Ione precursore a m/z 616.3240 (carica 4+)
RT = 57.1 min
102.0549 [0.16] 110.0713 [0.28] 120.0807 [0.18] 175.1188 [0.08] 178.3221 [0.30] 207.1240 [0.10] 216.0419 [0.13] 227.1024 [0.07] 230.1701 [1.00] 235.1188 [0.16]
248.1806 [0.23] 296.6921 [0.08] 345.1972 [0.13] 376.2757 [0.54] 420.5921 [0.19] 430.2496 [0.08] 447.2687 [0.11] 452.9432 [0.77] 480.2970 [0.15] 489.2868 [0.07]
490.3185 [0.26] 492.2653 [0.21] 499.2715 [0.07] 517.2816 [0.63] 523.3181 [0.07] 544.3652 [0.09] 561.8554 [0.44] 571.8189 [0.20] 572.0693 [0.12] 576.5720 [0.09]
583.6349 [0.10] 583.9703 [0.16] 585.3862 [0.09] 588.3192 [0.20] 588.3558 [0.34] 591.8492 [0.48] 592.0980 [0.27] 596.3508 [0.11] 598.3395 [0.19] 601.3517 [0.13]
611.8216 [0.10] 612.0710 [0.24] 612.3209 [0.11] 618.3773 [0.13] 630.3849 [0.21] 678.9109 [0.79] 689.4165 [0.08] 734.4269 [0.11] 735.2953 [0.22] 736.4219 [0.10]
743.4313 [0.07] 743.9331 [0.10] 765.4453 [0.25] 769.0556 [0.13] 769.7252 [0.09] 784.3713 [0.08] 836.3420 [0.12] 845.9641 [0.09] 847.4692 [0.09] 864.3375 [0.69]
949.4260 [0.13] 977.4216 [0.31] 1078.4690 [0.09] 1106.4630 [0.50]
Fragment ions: 102.0549 -> imm. E; 110.0713 -> imm. H; 120.0807 -> imm. F; 207.1240 -> int PH-CO; 216.0419 -> imm. Y(ph); 227.1024 -> int EP; 230.1701 -> whole tag; 235.1188 -> int PH; 345.1972 -> b1; 376.2757 -> y1; 420.5921 -> y6^3; 452.9432 -> y7^3; 490.3185 -> y2; 492.2653 -> b2; 561.8554 -> y5^2; 601.3517 -> y3-NH3; 611.8216 -> p-H2O^4; 612.0710 -> p-NH3^4; 612.3209 -> p-NH3^4 13C; 618.3773 -> y3; 630.3849 -> y6^2; 678.9109 -> y7^2; 734.4269 -> y8-H2O^2; 735.2953 -> b3; 743.4313 -> y8^2; 743.9331 -> y8^2 13C; 765.4453 -> y4; 836.3420 -> a4; 864.3375 -> b4; 949.4260 -> a5; 977.4216 -> b5; 1078.4690 -> a6; 1106.4630 -> b6
Top hit: [TMT6plex]-DFY[Phospho]ELEPHK[TMT6plex]FQNK[TMT6plex] (99%)
PTMs: a TMT 6/10/11-plex tag on the N-terminus, phosphorylation on Y3, a TMT 6/10/11-plex tag on K9 and a TMT 6/10/11-plex tag on K13 | Formula: C103[13C]12H172N22[15N]3O32P | Intensity explained: 64% | Bond coverage: 12 of 12 | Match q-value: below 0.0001 | Precursor neutral mass: 2461.267 Da | Order taken from the database: none

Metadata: The sample was taken from Mus musculus. The sample: strain: C57BL/6J; material: quadriceps muscle; extract: TiO2 phosphopeptide enrichment (acetyl-lysine flow-through); sex: female; mixed groups: young, aged, aged + Corylin, pooled reference. Proteins were cut into peptides with trypsin. Mass spectrometer: Orbitrap Fusion Lumos.